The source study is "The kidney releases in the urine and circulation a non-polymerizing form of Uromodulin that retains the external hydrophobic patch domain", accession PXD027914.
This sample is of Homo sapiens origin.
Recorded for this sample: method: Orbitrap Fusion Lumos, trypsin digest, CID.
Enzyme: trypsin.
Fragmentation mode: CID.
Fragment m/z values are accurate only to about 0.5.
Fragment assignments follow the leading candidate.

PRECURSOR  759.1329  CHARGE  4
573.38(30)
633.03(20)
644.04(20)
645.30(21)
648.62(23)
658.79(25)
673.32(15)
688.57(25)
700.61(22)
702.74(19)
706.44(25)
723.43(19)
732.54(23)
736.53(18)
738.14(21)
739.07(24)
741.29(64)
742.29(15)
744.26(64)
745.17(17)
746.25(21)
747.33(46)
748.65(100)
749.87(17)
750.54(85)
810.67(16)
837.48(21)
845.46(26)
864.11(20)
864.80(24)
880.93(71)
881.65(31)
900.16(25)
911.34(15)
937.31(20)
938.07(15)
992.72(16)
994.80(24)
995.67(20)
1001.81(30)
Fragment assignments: none
Possible identities: no peptide assigned